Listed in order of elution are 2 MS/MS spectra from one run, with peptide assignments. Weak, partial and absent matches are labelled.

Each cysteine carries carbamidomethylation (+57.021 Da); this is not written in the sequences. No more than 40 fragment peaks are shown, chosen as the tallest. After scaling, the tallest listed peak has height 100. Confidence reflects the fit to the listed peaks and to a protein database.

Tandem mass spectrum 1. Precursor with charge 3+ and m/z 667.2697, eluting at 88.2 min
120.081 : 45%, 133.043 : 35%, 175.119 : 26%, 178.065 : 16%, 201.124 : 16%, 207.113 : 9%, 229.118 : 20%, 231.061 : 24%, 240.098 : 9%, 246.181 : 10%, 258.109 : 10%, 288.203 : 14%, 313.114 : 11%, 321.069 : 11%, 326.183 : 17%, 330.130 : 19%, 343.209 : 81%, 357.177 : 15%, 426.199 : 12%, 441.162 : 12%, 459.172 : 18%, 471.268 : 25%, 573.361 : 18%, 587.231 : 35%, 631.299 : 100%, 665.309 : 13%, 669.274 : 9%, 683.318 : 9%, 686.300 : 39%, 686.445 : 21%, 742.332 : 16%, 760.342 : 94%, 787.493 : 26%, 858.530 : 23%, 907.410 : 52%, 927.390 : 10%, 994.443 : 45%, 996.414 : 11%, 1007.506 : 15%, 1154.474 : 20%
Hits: {"N(+0.98)N(+0.98)VEQVCCSFECQPAR": "99%"}
Modified residues: deamidation on N1 and deamidation on N2
Formula: C79H122N24O31S3
Calculated monoisotopic mass: 1998.7870 Da
Precursor error: +0.1 ppm
Share of listed intensity explained: 78%
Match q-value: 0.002
Source protein: Collagen alpha-1(VI) chain (COL6A1, P12109)
Species: Homo sapiens
Measured neutral mass: 1998.787 Da
Fragment matches:
120.081 : 45% [immonium F], 133.043 : 35% [immonium C(cam)], 175.119 : 26% [y1], 178.065 : 16% [?], 201.124 : 16% [VE-CO internal], 207.113 : 9% [?], 229.118 : 20% [VE internal], 231.061 : 24% [b2], 240.098 : 9% [EQ-H2O internal], 246.181 : 10% [?], 258.109 : 10% [EQ internal], 288.203 : 14% [?], 313.114 : 11% [?], 321.069 : 11% [CC internal], 326.183 : 17% [y3-NH3], 330.130 : 19% [b3], 343.209 : 81% [y3], 357.177 : 15% [VEQ internal], 426.199 : 12% [?], 441.162 : 12% [b4-H2O], 459.172 : 18% [b4], 471.268 : 25% [y4], 573.361 : 18% [?], 587.231 : 35% [b5], 631.299 : 100% [y5], 665.309 : 13% [?], 669.274 : 9% [b6-NH3], 683.318 : 9% [?], 686.300 : 39% [b6], 686.445 : 21% [?], 742.332 : 16% [y6-H2O], 760.342 : 94% [y6], 787.493 : 26% [?], 858.530 : 23% [?], 907.410 : 52% [y7], 927.390 : 10% [?], 994.443 : 45% [y8], 996.414 : 11% [?], 1007.506 : 15% [?], 1154.474 : 20% [y9]

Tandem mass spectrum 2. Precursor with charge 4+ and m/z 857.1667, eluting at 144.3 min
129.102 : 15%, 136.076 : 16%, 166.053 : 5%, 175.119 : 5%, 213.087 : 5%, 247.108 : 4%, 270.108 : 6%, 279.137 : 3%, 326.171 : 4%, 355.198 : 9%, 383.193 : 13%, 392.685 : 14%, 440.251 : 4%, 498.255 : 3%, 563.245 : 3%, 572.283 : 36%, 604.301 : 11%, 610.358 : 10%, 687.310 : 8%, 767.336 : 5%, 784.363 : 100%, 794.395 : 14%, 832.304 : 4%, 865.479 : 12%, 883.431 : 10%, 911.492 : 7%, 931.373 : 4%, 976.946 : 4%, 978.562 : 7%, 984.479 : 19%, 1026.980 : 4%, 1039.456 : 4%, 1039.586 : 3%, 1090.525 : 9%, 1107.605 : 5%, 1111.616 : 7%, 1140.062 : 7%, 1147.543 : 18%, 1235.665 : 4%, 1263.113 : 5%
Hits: unidentified
Measured neutral mass: 3424.638 Da

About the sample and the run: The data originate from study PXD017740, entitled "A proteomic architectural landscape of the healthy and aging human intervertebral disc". The sample analysed here came from Homo sapiens. Recorded for this sample: material: intervertebral disc; extract: 4M guanidine hydrochloride extract, tryptic peptides; fraction: high pH reversed-phase fraction 2. Proteins were proteolysed with trypsin. Mass spectrometer: Orbitrap Fusion Lumos. Fragmentation method: HCD.